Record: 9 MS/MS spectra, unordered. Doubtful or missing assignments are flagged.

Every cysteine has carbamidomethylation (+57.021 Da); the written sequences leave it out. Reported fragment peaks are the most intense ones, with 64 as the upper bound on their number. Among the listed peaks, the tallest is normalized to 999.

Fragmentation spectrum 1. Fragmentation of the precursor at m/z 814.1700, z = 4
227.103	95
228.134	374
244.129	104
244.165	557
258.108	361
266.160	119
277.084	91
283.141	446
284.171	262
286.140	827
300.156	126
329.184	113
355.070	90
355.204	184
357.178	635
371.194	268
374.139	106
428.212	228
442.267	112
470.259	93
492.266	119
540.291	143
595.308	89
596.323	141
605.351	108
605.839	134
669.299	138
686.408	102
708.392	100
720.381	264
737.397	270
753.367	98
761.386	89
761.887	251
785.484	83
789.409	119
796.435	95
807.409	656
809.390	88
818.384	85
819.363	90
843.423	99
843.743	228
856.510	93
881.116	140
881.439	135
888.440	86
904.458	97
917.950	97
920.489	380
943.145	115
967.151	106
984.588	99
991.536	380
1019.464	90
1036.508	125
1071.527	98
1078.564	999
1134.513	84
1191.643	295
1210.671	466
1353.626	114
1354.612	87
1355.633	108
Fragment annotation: {"284.171": "y2 +HK", "355.204": "y3 +A", "492.266": "y4 +H", "605.351": "y5 +L", "720.381": "y6 +D", "807.409": "y7 +S", "920.489": "y8 +L", "991.536": "y9 +A", "1078.564": "y10 +S", "1191.643": "y11 +L", "596.323": "y11 2+", "737.397": "y14 2+ +PNA", "917.950": "y17 2+ +DDM", "1071.527": "y20 2+ +AHV", "843.423": "y24 3+", "881.116": "y25 3+ +L", "943.145": "y27 3+ +DA", "967.151": "b28 3+", "1036.508": "b30 3+ +AH", "266.160": "y2-H2O", "789.409": "y7-H2O", "258.108": "ADA internal", "283.141": "PNA internal", "286.140": "VAD internal", "300.156": "DAL internal", "357.178": "VADA internal", "371.194": "ADAL internal"}
Likeliest peptide: KKVADALTN(deam)AVAHVDDMPNALSALSDLHAHK, highly likely; KKVADALTNAVAHVDDMPNALSALSDLHAHK as its M+1 isotope, less likely
Protein match: Hemoglobin subunit alpha (HBA1, P69905) | Residues: 61-91 | Order not shown by the fragments: K1-A4, D5-A6, T8-V11, A12-V14, D15-M17, P18-A20

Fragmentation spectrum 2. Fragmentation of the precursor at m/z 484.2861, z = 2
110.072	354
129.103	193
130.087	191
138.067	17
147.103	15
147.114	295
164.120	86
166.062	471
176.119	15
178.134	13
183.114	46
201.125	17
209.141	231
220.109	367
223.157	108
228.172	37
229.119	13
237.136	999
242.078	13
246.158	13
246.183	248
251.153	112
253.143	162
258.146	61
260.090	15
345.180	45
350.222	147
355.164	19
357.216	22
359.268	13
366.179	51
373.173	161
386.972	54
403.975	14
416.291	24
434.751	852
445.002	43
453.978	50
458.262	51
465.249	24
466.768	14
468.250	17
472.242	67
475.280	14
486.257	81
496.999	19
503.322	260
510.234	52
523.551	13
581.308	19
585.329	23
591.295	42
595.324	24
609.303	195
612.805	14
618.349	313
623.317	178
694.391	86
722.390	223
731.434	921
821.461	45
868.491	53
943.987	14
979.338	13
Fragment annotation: {"147.114": "y1 +K", "246.183": "y2 +V", "359.268": "y3 +I", "416.291": "y4 +G", "503.322": "y5 +S", "618.349": "y6 +D", "731.434": "y7 +I", "868.491": "y8 +H", "434.751": "y8 2+", "237.136": "b2 +VH", "350.222": "b3 +I", "465.249": "b4 +D", "609.303": "b6 +SG", "722.390": "b7 +I", "821.461": "b8 +V", "129.103": "y1-H2O", "130.087": "y1-NH3", "228.172": "y2-H2O", "357.216": "y7-H2O 2+", "591.295": "b6-H2O", "209.141": "a2", "581.308": "a6", "694.391": "a7", "475.280": "prec-H2O 2+", "201.125": "ID-CO internal", "223.157": "HI-CO internal", "229.119": "ID internal", "242.078": "DSG-H2O internal", "251.153": "HI internal", "258.146": "SGI internal", "260.090": "DSG internal", "366.179": "HID internal", "373.173": "IDSG internal", "110.072": "H immonium"}
Likeliest peptide: VHIDSGIVK, almost certain
Protein match: Heat shock factor protein 2 (HSF2, Q03933) | Residues: 74-82 | Order not shown by the fragments: none

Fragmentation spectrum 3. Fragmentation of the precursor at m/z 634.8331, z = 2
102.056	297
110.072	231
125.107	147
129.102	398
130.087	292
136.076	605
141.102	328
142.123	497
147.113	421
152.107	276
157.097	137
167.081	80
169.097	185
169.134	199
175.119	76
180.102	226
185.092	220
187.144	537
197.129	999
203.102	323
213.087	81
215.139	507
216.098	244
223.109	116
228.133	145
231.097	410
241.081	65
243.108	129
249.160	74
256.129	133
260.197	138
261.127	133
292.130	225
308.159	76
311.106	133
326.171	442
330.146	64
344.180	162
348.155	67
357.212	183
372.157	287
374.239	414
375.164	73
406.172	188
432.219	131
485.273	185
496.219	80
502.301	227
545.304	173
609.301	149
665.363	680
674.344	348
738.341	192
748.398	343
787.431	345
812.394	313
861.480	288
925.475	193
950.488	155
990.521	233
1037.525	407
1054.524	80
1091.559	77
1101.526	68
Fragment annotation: {"147.113": "y1 +K", "260.197": "y2 +L", "374.239": "y3 +N", "502.301": "y4 +Q", "665.363": "y5 +Y", "812.394": "y6 +M(ox)", "925.475": "y7 +L", "1054.524": "y8 +E", "215.139": "b2 +LT", "344.180": "b3 +E", "129.102": "y1-H2O", "130.087": "y1-NH3", "357.212": "y3-NH3", "485.273": "y4-NH3", "748.398": "y6-CH4SO", "861.480": "y7-CH4SO", "990.521": "y8-CH4SO", "197.129": "b2-H2O", "326.171": "b3-H2O", "187.144": "a2", "203.102": "TE-CO internal", "213.087": "TE-H2O internal", "228.133": "NL internal", "231.097": "TE internal", "243.108": "QN internal", "261.127": "LM(ox) internal", "292.130": "YQ internal", "311.106": "M(ox)Y internal", "406.172": "YQN internal", "102.056": "E immonium", "136.076": "Y immonium"}
Likeliest peptide: LTELM(ox)YQNLK, almost certain
Protein match: Isoleucine--tRNA ligase, cytoplasmic (IARS1, P41252) | Residues: 776-785 | Order not shown by the fragments: L1-T2

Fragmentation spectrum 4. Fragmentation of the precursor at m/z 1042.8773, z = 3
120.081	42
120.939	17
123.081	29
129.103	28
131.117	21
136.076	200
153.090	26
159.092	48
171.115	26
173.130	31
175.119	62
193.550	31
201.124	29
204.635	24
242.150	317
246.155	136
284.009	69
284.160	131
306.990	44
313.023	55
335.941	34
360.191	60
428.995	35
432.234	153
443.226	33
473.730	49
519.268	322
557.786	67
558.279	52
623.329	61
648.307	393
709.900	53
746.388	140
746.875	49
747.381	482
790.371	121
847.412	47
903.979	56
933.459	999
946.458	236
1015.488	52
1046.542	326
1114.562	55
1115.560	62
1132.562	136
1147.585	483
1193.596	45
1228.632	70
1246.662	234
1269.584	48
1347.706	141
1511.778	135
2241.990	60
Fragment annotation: {"175.119": "y1 +R", "246.155": "y2 +A", "432.234": "y3 +W", "519.268": "y4 +S", "648.307": "y5 +E", "747.381": "y6 +V", "933.459": "y7 +W", "1046.542": "y8 +L", "1147.585": "y9 +T", "1246.662": "y10 +V", "1347.706": "y11 +T", "1228.632": "y10-H2O", "746.875": "y12-H2O 2+", "173.130": "TV-CO internal", "201.124": "TV internal", "242.150": "LQ internal", "120.081": "F immonium", "136.076": "Y immonium", "159.092": "W immonium"}
Likeliest peptide: (carb)-ATRLQFSDQAGVSVLYTVTLWVESWAR, highly likely
Protein match: Interleukin-12 receptor subunit beta-1 (IL12RB1, P42701) | Residues: 94-120 | Order not shown by the fragments: A1-Y16

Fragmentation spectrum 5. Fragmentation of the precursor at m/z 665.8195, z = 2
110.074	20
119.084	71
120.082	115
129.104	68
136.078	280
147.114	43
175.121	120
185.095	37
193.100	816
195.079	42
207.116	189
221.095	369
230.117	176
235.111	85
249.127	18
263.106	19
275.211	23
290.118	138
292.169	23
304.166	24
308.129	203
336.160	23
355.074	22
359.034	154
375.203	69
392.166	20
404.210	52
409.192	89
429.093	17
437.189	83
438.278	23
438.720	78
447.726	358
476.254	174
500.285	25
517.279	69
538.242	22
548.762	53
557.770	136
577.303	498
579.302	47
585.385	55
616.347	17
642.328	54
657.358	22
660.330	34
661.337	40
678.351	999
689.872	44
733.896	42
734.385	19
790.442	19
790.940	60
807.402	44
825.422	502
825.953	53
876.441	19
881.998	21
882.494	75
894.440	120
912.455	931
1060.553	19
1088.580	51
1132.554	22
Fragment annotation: {"175.121": "y1 +R", "304.166": "y2 +E", "375.203": "y3 +A", "476.254": "y4 +T", "577.303": "y5 +T", "678.351": "y6 +T", "825.422": "y7 +F", "912.455": "y8 +S", "404.210": "y7-H2O 2+", "894.440": "y8-H2O", "447.726": "y8-H2O 2+", "557.770": "y10-H2O 2+", "193.100": "GY-CO internal", "207.116": "SF-CO internal", "221.095": "GY internal", "235.111": "SF internal", "249.127": "FT internal", "290.118": "GYS-H2O internal", "308.129": "GYS internal", "336.160": "SFT internal", "120.082": "F immonium", "136.078": "Y immonium"}
Likeliest peptide: (ac)-RGYSFTTTAER, highly likely
Order not shown by the fragments: R1-Y3

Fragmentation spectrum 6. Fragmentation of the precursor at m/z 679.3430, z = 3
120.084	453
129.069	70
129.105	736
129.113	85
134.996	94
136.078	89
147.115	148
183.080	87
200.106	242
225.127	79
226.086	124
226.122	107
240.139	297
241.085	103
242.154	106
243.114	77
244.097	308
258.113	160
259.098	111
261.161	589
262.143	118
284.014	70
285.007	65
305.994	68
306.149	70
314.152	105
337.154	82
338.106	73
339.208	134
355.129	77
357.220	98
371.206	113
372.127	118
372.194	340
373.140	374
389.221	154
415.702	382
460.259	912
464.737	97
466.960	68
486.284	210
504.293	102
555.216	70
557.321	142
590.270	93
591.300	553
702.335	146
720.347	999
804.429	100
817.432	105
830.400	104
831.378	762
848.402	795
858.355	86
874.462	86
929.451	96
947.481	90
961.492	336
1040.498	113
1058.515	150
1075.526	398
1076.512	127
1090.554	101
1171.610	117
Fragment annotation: {"147.115": "y1 +K", "261.161": "y2 +N", "389.221": "y3 +Q", "460.259": "y4 +A", "591.300": "y5 +M", "720.347": "y6 +E", "848.402": "y7 +Q", "961.492": "y8 +I", "129.105": "b2 2+ +KK", "372.194": "y3-NH3", "702.335": "y6-H2O", "830.400": "y7-H2O", "831.378": "y7-NH3", "415.702": "y7-H2O 2+", "1171.610": "b10-NH3", "200.106": "AQ internal", "241.085": "EE-H2O internal", "242.154": "IQ internal", "243.114": "QN internal", "244.097": "QN(deam) internal", "258.113": "QE internal", "259.098": "EE internal", "314.152": "AQN internal", "355.129": "QN(deam)E-H2O internal", "373.140": "QN(deam)E internal", "120.084": "F immonium"}
Likeliest peptide: KKVFAQN(deam)EEIQEMAQNK, about even; KKVFAQ(deam)NEEIQEMAQNK, less likely; KKVFAQNEEIQEMAQNK as its M+1 isotope, less likely
Protein match: Anterior gradient protein 3 (AGR3, Q8TD06) | Residues: 78-94

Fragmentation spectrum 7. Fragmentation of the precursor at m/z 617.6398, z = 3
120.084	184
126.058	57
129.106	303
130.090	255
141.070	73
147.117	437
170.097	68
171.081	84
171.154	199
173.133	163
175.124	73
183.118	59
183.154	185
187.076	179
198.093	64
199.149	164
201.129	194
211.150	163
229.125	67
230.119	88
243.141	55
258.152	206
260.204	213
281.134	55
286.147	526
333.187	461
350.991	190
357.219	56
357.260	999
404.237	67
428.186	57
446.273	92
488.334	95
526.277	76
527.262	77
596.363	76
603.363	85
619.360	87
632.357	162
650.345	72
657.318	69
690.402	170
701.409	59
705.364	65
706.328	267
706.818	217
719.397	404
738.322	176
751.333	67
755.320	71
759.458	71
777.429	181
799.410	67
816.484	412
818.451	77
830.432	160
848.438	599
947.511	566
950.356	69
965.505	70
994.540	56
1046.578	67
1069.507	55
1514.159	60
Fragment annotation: none made
Likeliest peptide: (carb)-FNWKADVVESWIGEK, about even

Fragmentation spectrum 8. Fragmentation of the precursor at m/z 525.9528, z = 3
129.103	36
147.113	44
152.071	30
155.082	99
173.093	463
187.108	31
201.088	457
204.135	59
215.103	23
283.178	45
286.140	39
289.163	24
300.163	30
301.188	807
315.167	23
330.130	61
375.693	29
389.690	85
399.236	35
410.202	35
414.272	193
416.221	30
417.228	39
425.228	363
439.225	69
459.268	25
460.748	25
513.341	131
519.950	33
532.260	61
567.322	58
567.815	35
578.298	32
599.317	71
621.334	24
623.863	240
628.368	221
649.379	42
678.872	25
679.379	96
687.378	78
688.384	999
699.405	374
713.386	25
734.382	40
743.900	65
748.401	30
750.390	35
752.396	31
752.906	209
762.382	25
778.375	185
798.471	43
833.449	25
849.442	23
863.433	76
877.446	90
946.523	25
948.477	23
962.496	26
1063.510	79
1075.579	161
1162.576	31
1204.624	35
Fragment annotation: {"147.113": "y1 +K", "204.135": "y2 +G", "567.322": "y11 2+", "623.863": "y12 2+ +L", "688.384": "y13 2+ +E", "752.906": "y14 2+ +E", "201.088": "b2 +AE", "330.130": "b3 +E", "129.103": "y1-H2O", "187.108": "y2-NH3", "679.379": "y13-H2O 2+", "743.900": "y14-H2O 2+", "173.093": "a2", "519.950": "prec-H2O 3+"}
Likeliest peptide: AEELGKAVEIM(ox)GKGK, almost certain
Protein match: Protein disulfide-isomerase-like protein of the testis (PDILT, Q8N807) | Residues: 79-93 | Order not shown by the fragments: G5-K13

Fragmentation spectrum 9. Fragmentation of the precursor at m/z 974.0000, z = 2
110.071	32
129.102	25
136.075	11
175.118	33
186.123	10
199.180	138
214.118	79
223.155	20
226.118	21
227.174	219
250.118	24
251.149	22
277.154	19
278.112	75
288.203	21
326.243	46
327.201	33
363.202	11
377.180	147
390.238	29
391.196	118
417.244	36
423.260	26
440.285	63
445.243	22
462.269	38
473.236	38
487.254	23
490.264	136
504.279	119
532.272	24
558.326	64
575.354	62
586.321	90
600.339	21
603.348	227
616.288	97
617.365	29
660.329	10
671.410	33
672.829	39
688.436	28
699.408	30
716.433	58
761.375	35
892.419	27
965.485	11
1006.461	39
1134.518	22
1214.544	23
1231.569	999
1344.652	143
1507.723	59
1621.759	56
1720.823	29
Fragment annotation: {"175.118": "y1 +R", "288.203": "y2 +L", "417.244": "y3 +E", "532.272": "y4 +D", "660.329": "y5 +Q", "761.375": "y6 +T", "892.419": "y7 +M", "1006.461": "y8 +N", "1134.518": "y9 +Q", "1231.569": "y10 +P", "616.288": "y10 2+", "1344.652": "y11 +L", "672.829": "y11 2+", "1507.723": "y12 +Y", "1621.759": "y13 +N", "1720.823": "y14 +V", "227.174": "b2 +LI", "326.243": "b3 +V", "440.285": "b4 +N", "603.348": "b5 +Y", "716.433": "b6 +L", "1214.544": "y10-NH3", "423.260": "b4-NH3", "586.321": "b5-NH3", "699.408": "b6-NH3", "199.180": "a2", "575.354": "a5", "688.436": "a6", "965.485": "prec-NH3 2+", "186.123": "VN-CO internal", "214.118": "VN internal", "226.118": "PQ internal", "250.118": "NY-CO internal", "277.154": "YL internal", "278.112": "NY internal", "327.201": "IVN internal", "377.180": "VNY internal", "391.196": "NYL internal", "490.264": "IVNY internal", "136.075": "Y immonium"}
Likeliest peptide: LIVNYLPQNMTQDELR, almost certain
Protein match: ELAV-like protein 1 (ELAVL1, Q15717) | Residues: 22-37 | Order not shown by the fragments: none

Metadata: Source species: Homo sapiens. The technique used to fragment the peptides was HCD.